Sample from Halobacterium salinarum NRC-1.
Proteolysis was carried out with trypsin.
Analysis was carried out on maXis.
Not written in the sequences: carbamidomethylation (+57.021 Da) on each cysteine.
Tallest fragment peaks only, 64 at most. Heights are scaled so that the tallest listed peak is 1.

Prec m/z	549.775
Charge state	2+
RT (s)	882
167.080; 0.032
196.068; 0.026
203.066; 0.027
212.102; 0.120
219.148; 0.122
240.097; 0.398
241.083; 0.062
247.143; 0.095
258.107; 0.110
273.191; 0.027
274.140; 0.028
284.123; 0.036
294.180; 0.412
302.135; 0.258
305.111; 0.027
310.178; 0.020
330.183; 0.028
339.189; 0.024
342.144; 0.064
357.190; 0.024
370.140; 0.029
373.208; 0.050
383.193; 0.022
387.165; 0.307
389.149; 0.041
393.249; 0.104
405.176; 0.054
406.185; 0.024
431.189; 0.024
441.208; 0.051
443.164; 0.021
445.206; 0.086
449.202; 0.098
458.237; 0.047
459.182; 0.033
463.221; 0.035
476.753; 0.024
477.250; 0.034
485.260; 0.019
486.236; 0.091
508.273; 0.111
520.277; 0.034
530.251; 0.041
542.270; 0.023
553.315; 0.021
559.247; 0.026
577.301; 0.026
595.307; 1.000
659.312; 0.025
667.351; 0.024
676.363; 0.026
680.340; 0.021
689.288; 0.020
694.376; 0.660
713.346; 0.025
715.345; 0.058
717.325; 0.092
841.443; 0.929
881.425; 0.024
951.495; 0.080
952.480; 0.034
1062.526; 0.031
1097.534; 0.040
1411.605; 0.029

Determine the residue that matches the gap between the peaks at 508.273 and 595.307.
That is a gap of 87.034, so it matches serine (S) (residue mass 87.032).

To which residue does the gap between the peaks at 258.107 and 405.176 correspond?
Measured gap 147.069 versus residue mass 147.068: a match to phenylalanine (F).

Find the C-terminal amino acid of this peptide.
K (lysine).

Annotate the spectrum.
294.180 [y2 +FK], 393.249 [y3 +V], 508.273 [y4 +D], 595.307 [y5 +S], 694.376 [y6 +V], 841.443 [y7 +F], 258.107 [b2 +EQ], 405.176 [b3 +F], 577.301 [y5-H2O], 676.363 [y6-H2O], 951.495 [y8-H2O], 952.480 [y8-NH3], 240.097 [b2-H2O], 241.083 [b2-NH3], 387.165 [b3-H2O], 486.236 [b4-H2O], 203.066 [int SD], 219.148 [int FV-CO], 247.143 [int FV], 284.123 [int VSD-H2O], 302.135 [int VSD], 449.202 [int FVSD]

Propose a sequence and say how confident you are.
EQFVSDVFK - very high

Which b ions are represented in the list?
b2 and b3.

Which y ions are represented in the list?
y2, y3, y4, y5, y6 and y7.